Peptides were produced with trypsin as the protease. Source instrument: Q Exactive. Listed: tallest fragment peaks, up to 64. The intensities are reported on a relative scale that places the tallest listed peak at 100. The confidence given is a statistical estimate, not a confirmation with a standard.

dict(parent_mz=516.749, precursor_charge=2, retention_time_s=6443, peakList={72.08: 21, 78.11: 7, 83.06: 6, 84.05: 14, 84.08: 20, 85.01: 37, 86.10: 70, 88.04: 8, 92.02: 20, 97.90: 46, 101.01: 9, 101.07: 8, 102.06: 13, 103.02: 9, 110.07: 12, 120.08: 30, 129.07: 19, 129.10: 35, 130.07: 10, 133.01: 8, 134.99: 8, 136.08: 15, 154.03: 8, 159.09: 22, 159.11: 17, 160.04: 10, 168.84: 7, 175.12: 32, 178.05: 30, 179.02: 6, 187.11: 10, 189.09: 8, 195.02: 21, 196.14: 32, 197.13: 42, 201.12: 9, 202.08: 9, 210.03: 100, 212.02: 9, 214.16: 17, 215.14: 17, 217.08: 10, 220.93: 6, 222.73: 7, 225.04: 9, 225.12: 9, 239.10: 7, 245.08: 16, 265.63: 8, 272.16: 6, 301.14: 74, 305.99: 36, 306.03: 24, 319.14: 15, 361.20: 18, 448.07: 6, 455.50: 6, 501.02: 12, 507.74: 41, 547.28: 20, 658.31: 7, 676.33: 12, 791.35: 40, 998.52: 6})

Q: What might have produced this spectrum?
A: QIDEWWR (99%)

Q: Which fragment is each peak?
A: imm(E-H2O) (84.05), imm(L/I) (86.10), imm(D) (88.04), a1+ (101.07), imm(E) (102.06), imm(W) (159.09), y1+ (175.12), a2+ (214.16), b2-NH3+ (225.12), y2+ (361.20), parent-H2O++ (507.74), y3+ (547.28), y4-H2O+ (658.31), y4+ (676.33), y5+ (791.35)

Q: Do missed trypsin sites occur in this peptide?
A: None.

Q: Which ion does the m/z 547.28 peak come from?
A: The ion observed at m/z 547.28 is y3+. It represents the last 3 residues (WWR), charge 1+.

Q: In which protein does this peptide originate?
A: Mediator of RNA polymerase II transcription subunit 23 (MED23, F4I4P3), residues 627 to 633; number of other genes with the same peptide: 3.

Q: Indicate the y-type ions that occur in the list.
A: y1, y2, y3, y4 and y5.